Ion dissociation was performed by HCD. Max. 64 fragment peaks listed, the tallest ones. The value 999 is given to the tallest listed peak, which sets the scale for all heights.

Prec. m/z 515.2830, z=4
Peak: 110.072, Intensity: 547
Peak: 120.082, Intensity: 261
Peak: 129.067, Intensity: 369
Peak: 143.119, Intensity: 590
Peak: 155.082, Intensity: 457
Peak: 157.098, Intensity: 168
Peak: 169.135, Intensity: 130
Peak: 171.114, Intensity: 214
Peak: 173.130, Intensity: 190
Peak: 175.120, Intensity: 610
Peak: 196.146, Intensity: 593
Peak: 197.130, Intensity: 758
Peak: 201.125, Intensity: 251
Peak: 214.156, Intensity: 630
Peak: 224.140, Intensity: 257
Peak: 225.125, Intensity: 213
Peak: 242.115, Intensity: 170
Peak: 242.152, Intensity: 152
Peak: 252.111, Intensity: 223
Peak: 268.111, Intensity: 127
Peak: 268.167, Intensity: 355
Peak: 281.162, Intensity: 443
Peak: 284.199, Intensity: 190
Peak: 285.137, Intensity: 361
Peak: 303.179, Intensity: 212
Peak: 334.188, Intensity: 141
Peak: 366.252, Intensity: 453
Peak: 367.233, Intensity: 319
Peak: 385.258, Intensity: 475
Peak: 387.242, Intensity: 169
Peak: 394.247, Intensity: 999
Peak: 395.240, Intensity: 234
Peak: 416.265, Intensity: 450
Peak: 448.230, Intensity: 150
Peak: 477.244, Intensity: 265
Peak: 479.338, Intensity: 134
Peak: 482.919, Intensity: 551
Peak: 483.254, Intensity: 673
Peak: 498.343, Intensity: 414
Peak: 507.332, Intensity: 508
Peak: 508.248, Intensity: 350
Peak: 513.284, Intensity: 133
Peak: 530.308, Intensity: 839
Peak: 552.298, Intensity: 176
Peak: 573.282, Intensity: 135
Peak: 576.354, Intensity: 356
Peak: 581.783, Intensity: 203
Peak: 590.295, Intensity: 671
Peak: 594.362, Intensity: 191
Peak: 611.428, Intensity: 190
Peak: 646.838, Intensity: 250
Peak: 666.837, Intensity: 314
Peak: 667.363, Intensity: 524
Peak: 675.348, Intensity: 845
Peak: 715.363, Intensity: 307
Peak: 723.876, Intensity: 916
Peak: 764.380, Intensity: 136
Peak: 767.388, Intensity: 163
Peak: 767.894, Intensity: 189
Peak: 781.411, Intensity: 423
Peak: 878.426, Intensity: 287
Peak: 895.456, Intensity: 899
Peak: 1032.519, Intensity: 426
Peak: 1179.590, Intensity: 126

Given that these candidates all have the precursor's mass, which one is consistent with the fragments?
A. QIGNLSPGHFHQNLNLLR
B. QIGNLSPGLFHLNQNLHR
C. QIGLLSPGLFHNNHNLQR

It is C, QIGLLSPGLFHNNHNLQR. Tally of matched b and y ions: 2 for A, 5 for B and 18 for C.

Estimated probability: 0.99
Peak labels: y1+ at 175.120, y2+ at 303.179, y3+ at 416.265, y4+ at 530.308, y5+ at 667.363, y5++ at 334.188, y6+ at 781.411, y7+ at 895.456, y7++ at 448.230, y8+ at 1032.519, y9+ at 1179.590, y9++ at 590.295, y10++ at 646.838, y11++ at 675.348, y12++ at 723.876, y12+++ at 482.919, y13++ at 767.388, b2+ at 242.152, y4-NH3+ at 513.284, y6-NH3+ at 764.380, y7-NH3+ at 878.426, y8-NH3++ at 508.248, y9-NH3++ at 581.783, y11-NH3++ at 666.837, y12-NH3++ at 715.363, b2-H2O+ at 224.140, b2-NH3+ at 225.125, b3-H2O+ at 281.162, b4-H2O+ at 394.247, b5-H2O+ at 507.332, b6-H2O+ at 594.362, a2+ at 214.156, internal IG-CO at 143.119, internal PG at 155.082, internal IG at 171.114, internal LS-CO at 173.130, internal LS at 201.125, internal SPG at 242.115, internal HN at 252.111, internal PGL at 268.167, internal IGL at 284.199, internal FH at 285.137, internal PGLFH at 552.298, immonium H at 110.072, immonium F at 120.082, y12+++ 13C at 483.254, y13++ 13C at 767.894